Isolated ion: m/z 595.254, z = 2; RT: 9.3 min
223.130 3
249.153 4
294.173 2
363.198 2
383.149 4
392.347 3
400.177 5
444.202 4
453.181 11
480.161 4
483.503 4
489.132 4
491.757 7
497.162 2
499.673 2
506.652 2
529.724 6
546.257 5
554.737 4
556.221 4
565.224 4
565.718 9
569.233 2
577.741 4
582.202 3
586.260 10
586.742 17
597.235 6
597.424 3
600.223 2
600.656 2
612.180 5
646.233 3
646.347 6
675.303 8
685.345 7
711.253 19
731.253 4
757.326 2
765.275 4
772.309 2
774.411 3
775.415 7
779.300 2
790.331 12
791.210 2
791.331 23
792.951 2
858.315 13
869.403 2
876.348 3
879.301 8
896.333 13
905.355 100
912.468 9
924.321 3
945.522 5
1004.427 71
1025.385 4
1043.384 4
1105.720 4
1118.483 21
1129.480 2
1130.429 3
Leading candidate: ANVDDEHDFK
Estimated confidence: almost certain, 99%
Competing matches: none found
Monoisotopic mass: 1188.5047 Da | Share of listed intensity explained: 57% | Bonds covered: 8 of 9 | Source protein: DNA replication licensing factor MCM7 (MCM7, A0A9W4UT05) | Location: 102-111 | Organism: Periconia digitata | Order taken from the database: H7-D8
Labelled peaks: y7 at 905.355, y8 at 1004.427, y9 at 1118.483, prec-NH3 2+ at 586.742, b8 at 896.333, y6 at 790.331, y7 2+ at 453.181, prec-H2O 2+ at 586.260, b8-NH3 at 879.301, y5 at 675.303, b4 at 400.177, y4 at 546.257, b9 at 1043.384, b9-H2O at 1025.385, b4-NH3 at 383.149, y6-H2O at 772.309, y2 at 294.173

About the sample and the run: The origin of the sample is Periconia digitata. Proteomic data were generated to support genome annotation of the fungus Periconia digitata, grown in several liquid media. Mycelium proteins were extracted sequentially with different buffers and analysed by LC-MS/MS. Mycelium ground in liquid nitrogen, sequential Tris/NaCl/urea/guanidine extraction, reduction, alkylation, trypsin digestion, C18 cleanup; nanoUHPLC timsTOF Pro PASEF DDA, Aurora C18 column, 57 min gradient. Sample conditions: strain: Y3 (CNCM I-4278); material: mycelium. The peptides come from proteins digested with trypsin. Spectra from timsTOF Pro.